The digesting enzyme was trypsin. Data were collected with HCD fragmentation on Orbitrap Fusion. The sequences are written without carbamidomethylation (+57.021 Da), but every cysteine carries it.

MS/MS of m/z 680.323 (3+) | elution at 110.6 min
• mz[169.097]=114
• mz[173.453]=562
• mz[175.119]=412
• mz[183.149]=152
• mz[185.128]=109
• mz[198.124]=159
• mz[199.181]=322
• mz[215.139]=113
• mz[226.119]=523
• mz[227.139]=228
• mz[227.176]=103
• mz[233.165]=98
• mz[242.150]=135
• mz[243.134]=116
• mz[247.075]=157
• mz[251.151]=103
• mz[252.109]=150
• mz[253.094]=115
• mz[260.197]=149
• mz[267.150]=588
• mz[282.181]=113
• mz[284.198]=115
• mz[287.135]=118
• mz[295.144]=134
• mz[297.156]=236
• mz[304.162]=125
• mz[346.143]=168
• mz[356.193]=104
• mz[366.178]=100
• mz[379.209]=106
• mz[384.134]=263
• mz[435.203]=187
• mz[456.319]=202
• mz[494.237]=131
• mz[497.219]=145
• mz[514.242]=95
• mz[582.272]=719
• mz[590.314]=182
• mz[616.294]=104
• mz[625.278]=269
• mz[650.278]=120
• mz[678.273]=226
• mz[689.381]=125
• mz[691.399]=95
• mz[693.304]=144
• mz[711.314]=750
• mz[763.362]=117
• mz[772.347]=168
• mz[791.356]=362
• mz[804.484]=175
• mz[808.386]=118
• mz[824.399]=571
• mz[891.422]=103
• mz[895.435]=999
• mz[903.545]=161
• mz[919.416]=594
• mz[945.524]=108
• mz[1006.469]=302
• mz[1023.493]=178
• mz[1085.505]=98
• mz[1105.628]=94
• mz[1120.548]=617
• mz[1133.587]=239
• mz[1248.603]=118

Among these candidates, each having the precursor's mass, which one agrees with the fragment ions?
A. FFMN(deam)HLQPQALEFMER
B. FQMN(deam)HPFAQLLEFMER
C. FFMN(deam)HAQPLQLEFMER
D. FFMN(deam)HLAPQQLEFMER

FFMN(deam)HLQPQALEFMER, candidate A. How many b and y ions does each candidate match? 14 for A, 6 for B, 8 for C and 10 for D.

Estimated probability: 95%
Fragment ions:
  175.119 y(1)
  185.128 int AL
  198.124 int QP-28
  215.139 int LE-28
  226.119 int QP
  242.150 int LQ
  243.134 int LE
  247.075 int MN(deam)
  251.151 int HL
  253.094 int N(deam)H
  267.150 a(2)
  287.135 y(2)-17
  295.144 b(2)
  297.156 int PQA
  304.162 y(2)
  366.178 int N(deam)HL
  379.209 int HLQ
  384.134 int MN(deam)H
  435.203 y(3)
  494.237 int N(deam)HLQ
  497.219 int MN(deam)HL
  582.272 y(4)
  616.294 y(10)-17^2+
  650.278 a(5)
  678.273 b(5)
  693.304 y(5)-18
  711.314 y(5)
  763.362 a(6)
  791.356 b(6)
  824.399 y(6)
  891.422 a(7)
  895.435 y(7)
  919.416 b(7)
  1006.469 y(8)-17
  1023.493 y(8)
  1120.548 y(9)
  1248.603 y(10)